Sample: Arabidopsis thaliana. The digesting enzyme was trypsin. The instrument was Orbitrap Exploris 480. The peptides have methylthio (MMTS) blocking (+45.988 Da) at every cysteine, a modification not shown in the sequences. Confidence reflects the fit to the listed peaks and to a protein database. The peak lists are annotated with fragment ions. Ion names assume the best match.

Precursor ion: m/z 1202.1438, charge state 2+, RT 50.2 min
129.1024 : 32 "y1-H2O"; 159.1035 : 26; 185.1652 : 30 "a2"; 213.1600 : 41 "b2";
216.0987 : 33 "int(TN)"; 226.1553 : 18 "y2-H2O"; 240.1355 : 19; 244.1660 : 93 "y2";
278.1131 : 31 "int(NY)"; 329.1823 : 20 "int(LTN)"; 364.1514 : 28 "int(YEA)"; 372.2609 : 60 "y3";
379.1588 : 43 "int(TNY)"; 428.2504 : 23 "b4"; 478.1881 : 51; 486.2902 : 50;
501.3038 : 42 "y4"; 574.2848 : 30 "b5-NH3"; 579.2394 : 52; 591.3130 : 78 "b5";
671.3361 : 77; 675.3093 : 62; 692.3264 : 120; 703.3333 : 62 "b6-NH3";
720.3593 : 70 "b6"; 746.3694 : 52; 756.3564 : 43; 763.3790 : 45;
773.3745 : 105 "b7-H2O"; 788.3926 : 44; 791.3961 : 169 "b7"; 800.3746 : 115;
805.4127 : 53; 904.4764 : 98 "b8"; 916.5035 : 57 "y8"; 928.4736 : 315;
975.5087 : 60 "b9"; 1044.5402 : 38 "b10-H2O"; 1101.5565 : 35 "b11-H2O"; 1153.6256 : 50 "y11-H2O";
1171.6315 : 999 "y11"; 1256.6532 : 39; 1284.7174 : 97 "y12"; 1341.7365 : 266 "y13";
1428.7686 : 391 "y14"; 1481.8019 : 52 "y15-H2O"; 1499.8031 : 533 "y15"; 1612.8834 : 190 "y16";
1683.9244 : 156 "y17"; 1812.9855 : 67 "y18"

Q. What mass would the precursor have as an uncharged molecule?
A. Evaluating 2 × (m/z − 1.00728) gives 2402.273 Da.

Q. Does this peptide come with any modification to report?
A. No reportable modification.

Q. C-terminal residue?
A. Lysine (K).

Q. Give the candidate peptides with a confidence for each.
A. VLTNYEAIASGLPGTSSQIEKPK
Estimated confidence: near certain
Lower-ranked matches: nothing close

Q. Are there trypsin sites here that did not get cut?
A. Zero.

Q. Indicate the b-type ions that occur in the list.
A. b2, b4, b5, b6, b7, b8 and b9.